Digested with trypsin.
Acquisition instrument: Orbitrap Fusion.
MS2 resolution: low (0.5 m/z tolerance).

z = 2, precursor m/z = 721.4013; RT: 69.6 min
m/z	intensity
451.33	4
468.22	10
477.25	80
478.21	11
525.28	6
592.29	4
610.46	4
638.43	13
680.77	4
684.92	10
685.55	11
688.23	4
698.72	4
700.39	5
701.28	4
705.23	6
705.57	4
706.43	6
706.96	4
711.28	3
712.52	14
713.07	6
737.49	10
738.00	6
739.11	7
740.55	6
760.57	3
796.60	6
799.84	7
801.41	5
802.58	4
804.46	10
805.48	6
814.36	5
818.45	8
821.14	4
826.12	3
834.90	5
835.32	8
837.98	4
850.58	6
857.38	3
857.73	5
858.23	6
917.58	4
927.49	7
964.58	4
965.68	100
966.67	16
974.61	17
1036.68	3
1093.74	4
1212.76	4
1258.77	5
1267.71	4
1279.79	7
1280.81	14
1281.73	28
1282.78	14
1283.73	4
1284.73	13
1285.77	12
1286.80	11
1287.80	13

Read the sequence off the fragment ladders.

Charge 2+ and m/z 721.4013 put the neutral mass of the precursor at 1440.788 Da.

y ladder from the C-terminus, baseline water + proton = 19.018:
y? 477.25: +458.23 = a gap that this step does not resolve
y? 592.29: +115.04 = D
y? 804.46: +212.17 = a gap (could be D + P, or L/I + V, in either order)
y? 917.58: +113.12 = L/I
y? 974.61: +57.03 = G
Remaining mass between the last y ion and MH+: 467.19 = Y with the terminal +304.21

b series, read from the N-terminus, starting from a proton (1.007):
b1 468.22: +467.21 = Y with the terminal +304.21
b2 525.28: +57.06 = G
b3 638.43: +113.15 = L/I
b4 737.49: +99.06 = V
b5 850.58: +113.09 = L/I
b6 965.68: +115.10 = D
b7 1036.68: +71.00 = A
b8 1093.74: +57.06 = G
b10 1267.71: +173.97 = a gap consistent with S + S
From the final b ion to the full peptide (MH+, water subtracted): 156.07 = R

Combined: [TMTpro]-YGLVLDAG{173.97}R. These steps give only the mass of each gap. L stands for leucine or isoleucine, which have the same mass.

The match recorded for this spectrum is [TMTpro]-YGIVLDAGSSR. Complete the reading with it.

- SS: calculated 174.064, observed 173.97
Total: 1440.790 Da calculated, 1440.788 Da from the precursor.

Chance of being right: 0.99
Ions assigned: 965.68 [b6], 477.25 [y5], 974.61 [y10], 966.67 [b6 13C], 712.52 [parent-H2O^2+], 638.43 [b3], 478.21 [y5 13C], 468.22 [b1], 737.49 [b4], 804.46 [y8], 525.28 [b2], 805.48 [y8 13C], 850.58 [b5], 917.58 [y9], 610.46 [a3], 1267.71 [b10], 592.29 [y6], 1093.74 [b8], 1036.68 [b7]